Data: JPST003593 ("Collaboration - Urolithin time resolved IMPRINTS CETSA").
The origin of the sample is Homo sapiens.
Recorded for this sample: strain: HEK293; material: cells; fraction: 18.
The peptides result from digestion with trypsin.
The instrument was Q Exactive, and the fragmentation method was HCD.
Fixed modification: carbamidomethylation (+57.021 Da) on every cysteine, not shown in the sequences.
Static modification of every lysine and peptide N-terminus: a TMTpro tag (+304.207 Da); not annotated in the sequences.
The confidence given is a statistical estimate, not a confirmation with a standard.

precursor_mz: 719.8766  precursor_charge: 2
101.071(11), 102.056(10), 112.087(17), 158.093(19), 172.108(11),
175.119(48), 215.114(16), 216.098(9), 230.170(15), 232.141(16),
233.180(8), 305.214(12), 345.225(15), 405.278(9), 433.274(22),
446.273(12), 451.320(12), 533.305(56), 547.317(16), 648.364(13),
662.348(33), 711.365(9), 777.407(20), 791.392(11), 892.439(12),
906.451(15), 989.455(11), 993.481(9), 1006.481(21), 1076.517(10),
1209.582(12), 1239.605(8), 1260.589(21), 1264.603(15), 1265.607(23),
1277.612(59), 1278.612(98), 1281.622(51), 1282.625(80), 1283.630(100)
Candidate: QNTEESTIGR (almost certain, 99%)
Chemical formula: C52[13C]7H100N16[15N]2O23 | Theoretical neutral mass: 1437.7384 Da | Error: +0.2 ppm | Explained intensity: 47% | Cleavages seen: 9 of 9 | Species: Homo sapiens | Observed mass: 1437.739 Da | Order not fixed by the main ion series: none
Peak labels:
175.12  y1
232.14  y2
345.23  y3
446.27  y4
533.31  y5
662.35  y6
791.39  y7
892.44  y8
1006.48  y9
433.27  b1
547.32  b2
648.36  b3
777.41  b4
906.45  b5
993.48  b6
158.09  y1-NH3
215.11  y2-NH3
989.46  y9-NH3
1076.52  b7-H2O
405.28  a1
711.37  precursor-NH3++
216.10  internal-NT
101.07  immonium Q
102.06  immonium E
112.09  immonium R-NH3
305.21  tag ion